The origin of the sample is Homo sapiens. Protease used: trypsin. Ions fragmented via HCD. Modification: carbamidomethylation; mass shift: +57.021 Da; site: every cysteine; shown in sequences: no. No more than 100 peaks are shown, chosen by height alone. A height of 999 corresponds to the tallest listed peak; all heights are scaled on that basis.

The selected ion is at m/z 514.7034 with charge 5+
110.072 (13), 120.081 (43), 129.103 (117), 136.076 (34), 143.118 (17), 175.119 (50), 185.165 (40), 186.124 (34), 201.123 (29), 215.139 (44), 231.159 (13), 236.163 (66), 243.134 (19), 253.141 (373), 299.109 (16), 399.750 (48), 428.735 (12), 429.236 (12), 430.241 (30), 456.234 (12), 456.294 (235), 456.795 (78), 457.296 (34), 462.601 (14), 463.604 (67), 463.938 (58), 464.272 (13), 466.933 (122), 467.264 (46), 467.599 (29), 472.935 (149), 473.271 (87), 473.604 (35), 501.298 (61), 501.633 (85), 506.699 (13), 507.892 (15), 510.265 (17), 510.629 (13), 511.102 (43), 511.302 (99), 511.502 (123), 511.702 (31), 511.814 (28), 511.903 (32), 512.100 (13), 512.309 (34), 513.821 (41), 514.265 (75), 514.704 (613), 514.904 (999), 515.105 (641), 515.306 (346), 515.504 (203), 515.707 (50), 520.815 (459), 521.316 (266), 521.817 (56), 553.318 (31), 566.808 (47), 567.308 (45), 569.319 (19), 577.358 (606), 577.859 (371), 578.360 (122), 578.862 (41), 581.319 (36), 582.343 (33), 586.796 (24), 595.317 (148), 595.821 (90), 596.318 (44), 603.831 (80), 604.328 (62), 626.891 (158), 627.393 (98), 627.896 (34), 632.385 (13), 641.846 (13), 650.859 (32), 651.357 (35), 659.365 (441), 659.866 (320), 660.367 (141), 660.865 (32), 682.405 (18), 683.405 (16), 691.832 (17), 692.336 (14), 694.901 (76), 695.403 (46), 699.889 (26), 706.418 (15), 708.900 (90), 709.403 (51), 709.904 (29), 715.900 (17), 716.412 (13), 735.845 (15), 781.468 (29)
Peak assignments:
y1	175.119
y4	430.241
y7^2+	399.750
y8^2+	456.294
y9^2+	520.815
y10^2+	577.358
y11^2+	626.891
b5	569.319
b7^2+	428.735
b8^2+	510.265
b9^2+	566.808
b10^2+	595.317
b11^2+	659.365
b12^2+	708.900
b12^3+	472.935
b13^3+	510.629
y6-17	682.405
y7-17	781.468
y9-18^2+	511.814
b12-18^2+	699.889
precursor-18^5+	511.102
precursor-17^5+	511.302
precursor^5+	514.704
int GK	186.124
int LE-28	215.139
int LE	243.134
immonium Y	136.076
b7^2+ isotope	429.236
y8^2+ isotope	456.795
y8^2+ 2nd isotope	457.296
b12^3+ isotope	473.271
b12^3+ 2nd isotope	473.604
precursor-17^5+ isotope	511.502
precursor-17^5+ 2nd isotope	511.702
precursor-17^5+ 3rd isotope	511.903
precursor^5+ isotope	514.904
precursor^5+ 2nd isotope	515.105
precursor^5+ 3rd isotope	515.306
y9^2+ isotope	521.316
y9^2+ 2nd isotope	521.817
b9^2+ isotope	567.308
y10^2+ isotope	577.859
y10^2+ 2nd isotope	578.360
y10^2+ 3rd isotope	578.862
b10^2+ isotope	595.821
b10^2+ 2nd isotope	596.318
y11^2+ isotope	627.393
y11^2+ 2nd isotope	627.896
b11^2+ isotope	659.866
b11^2+ 2nd isotope	660.367
b11^2+ 3rd isotope	660.865
y6-17 isotope	683.405
b12^2+ isotope	709.403
b12^2+ 2nd isotope	709.904
Proposed peptides:
1) QRGINMRYLGKVLELVLRSPAR (0.99)
Modified residues: none
Monoisotopic mass: 2568.4799 Da
Mass error: +0.3 ppm
Explained intensity: 77%
Backbone bonds with an ion: 12 of 21
Source protein: Clustered mitochondria protein homolog (CLUH, O75153)
Protein's organism: Homo sapiens
Neutral mass: 2568.481 Da